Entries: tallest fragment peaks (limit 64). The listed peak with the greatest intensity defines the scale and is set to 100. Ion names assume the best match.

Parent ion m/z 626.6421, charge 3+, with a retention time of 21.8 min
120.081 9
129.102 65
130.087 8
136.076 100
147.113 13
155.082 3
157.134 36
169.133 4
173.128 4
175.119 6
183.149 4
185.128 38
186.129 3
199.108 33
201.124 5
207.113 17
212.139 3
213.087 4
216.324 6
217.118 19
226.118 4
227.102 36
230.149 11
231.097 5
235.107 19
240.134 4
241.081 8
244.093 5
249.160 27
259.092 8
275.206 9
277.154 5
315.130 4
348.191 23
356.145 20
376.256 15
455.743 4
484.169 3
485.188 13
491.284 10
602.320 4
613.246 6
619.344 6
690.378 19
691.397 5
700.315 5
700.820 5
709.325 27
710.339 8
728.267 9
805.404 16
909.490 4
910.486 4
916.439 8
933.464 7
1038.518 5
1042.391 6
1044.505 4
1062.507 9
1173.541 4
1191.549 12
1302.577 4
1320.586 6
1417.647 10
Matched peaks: 147.113 (y1 +K) | 275.206 (y2 +K) | 376.256 (y3 +T) | 491.284 (y4 +D) | 619.344 (y5 +Q) | 690.378 (y6 +A) | 805.404 (y7 +D) | 933.464 (y8 +Q) | 1062.507 (y9 +E) | 1191.549 (y10 +E) | 1320.586 (y11 +E) | 1417.647 (y12 +P) | 709.325 (y12++) | 185.128 (b2 +IA) | 348.191 (b3 +Y) | 129.102 (y1-H2O) | 130.087 (y1-NH3) | 602.320 (y5-NH3) | 916.439 (y8-NH3) | 1044.505 (y9-H2O) | 1173.541 (y10-H2O) | 1302.577 (y11-H2O) | 700.315 (y12-H2O++) | 157.134 (a2) | 199.108 (int. PE-CO) | 207.113 (int. AY-CO) | 212.139 (int. TK-H2O) | 227.102 (int. PE) | 230.149 (int. TK) | 231.097 (int. EE-CO) | 235.107 (int. AY) | 241.081 (int. EE-H2O) | 244.093 (int. QD) | 249.160 (int. YL-CO) | 259.092 (int. EE) | 277.154 (int. YL) | 315.130 (int. QDA) | 356.145 (int. PEE) | 485.188 (int. PEEE) | 613.246 (int. PEEEQ) | 136.076 (Imm-Y) | 700.820 (y12-H2O++ iso1)
Peptide call: IAYLPEEEQDAQDTKK (high)
PTMs: none; Chemical formula: C81H128N20O31; Calculated monoisotopic mass: 1876.9054 Da; Matched intensity: 85%; Bond coverage: 14 of 15; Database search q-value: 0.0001; Protein match: 3-oxoacyl-reductase (AA0117_g5586, A0A177DG65); Peptide ends: one end was not made by the enzyme; Stretches of unproven order: I1-A2

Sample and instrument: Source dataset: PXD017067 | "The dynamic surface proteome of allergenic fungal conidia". Experimental condition: organism: Alternaria alternata; material: resting conidia. Proteolysis: trypsin. The data come from Q Exactive.